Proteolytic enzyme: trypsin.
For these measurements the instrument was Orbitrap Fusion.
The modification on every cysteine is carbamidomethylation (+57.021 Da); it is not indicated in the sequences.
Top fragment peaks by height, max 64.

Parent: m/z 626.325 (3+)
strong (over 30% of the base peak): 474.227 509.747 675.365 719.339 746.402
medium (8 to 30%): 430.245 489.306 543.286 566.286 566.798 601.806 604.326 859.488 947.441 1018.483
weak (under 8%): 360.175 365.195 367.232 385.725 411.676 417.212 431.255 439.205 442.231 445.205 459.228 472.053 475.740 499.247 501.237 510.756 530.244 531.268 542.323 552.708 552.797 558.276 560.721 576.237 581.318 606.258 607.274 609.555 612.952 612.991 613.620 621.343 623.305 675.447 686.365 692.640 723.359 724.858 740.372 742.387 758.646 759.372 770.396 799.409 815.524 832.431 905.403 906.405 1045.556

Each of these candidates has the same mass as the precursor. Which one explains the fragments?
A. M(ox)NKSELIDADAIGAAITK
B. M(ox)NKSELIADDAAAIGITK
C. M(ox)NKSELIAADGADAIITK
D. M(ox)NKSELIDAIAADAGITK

Pick D, M(ox)NKSELIDAIAADAGITK.

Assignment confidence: 99%
Fragment annotation: b6++ = 360.175, y8-NH3++ = 365.195, y9++ = 430.245, b8++ = 474.227, y5 = 489.306, b9-NH3++ = 501.237, b9++ = 509.747, b10++ = 566.286, b11++ = 601.806, y6 = 604.326, b5 = 606.258, y7 = 675.365, b6 = 719.339, y8 = 746.402, b7 = 832.431, y9 = 859.488, b8 = 947.441, b9 = 1018.483, y11 = 1045.556